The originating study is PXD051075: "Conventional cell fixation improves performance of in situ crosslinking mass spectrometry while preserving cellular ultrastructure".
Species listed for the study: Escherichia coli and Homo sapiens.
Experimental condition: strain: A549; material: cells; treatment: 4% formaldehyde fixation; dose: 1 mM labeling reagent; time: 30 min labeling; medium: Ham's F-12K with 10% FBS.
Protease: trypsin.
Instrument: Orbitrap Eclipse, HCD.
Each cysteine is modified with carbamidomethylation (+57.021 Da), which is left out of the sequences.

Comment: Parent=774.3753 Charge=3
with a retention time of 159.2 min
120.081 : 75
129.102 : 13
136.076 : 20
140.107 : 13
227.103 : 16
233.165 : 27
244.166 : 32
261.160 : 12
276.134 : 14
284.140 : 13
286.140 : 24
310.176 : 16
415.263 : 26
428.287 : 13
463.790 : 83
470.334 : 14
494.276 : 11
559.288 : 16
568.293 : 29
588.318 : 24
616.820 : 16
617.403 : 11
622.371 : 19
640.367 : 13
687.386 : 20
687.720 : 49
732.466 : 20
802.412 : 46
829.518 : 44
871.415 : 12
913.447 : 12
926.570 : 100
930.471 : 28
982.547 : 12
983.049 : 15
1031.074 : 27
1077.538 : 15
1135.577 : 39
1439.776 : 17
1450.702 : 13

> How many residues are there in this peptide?
Length: 19 residues.

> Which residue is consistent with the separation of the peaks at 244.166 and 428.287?
It works out to 184.121, which fits lysine (K) with propionylation (residue mass 184.121).

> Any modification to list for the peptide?
Yes. Modification(s): propionylation on K17.

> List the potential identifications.
DGLLENQTPEFFQDVCK(+56.03)PK, probability 90%

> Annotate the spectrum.
| m/z | ion |
|---|---|
| 120.081 | imm F |
| 129.102 | y1-H2O |
| 244.166 | y2 |
| 286.140 | b3 |
| 428.287 | y3 |
| 588.318 | y4 |
| 687.386 | y5 |
| 802.412 | y6 |
| 871.415 | b8 |
| 913.447 | y7-NH3 |
| 930.471 | y7 |
| 1077.538 | y8 |
| 1450.702 | y11 |

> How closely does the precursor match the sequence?
Referenced to the computed m/z of 774.3755, the error is -0.2 ppm.